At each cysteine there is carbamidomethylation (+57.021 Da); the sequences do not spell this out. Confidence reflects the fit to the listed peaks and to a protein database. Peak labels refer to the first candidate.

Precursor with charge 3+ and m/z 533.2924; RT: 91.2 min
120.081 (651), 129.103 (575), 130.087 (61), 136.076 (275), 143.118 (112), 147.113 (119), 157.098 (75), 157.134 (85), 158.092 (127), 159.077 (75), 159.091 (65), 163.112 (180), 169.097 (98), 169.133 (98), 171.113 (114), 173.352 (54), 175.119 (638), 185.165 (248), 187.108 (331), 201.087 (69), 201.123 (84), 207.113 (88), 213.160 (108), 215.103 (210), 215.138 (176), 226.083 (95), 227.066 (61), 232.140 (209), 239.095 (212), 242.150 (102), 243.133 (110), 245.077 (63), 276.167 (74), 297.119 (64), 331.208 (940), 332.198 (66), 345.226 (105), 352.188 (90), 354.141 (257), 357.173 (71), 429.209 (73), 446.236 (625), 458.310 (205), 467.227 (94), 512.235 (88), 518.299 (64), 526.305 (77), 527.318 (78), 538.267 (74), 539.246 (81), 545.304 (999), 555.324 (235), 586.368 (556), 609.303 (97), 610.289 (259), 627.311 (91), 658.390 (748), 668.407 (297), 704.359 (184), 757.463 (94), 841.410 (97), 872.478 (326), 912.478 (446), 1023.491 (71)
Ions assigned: y1 = 175.119; y3 = 331.208; y4 = 446.236; y5 = 545.304; y6 = 658.390; y7 = 757.463; y8 = 872.478; b7 = 627.311; b9 = 841.410; y1-NH3 = 158.092; y4-NH3 = 429.209; b2-H2O = 226.083; b2-NH3 = 227.066; b3-H2O = 297.119; b4-H2O = 354.141; b5-H2O = 467.227; b6-H2O = 538.267; b6-NH3 = 539.246; b7-H2O = 609.303; b7-NH3 = 610.289; int(GV-CO) = 129.103; int(GL-CO) = 143.118; int(GV) = 157.098; int(GL) = 171.113; int(VL-CO) = 185.165; int(VD-CO) = 187.108; int(VL) = 213.160; int(VD) = 215.103; int(AGL) = 242.150
Assignment: ENAGLAAVDVLVDGVR (0.99)
Formula: C68H116N20O24
Calculated monoisotopic mass: 1596.8471 Da
Error: +5.1 ppm
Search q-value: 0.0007
Protein: Conserved domain protein (MXAN_1732, Q1DBJ1)
Organism: Myxococcus xanthus

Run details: This sample is of Myxococcus xanthus DK 1622 origin. The sample: strain: DK1622 derivative. The peptides result from digestion with trypsin. Measurements were performed with Q Exactive as the instrument.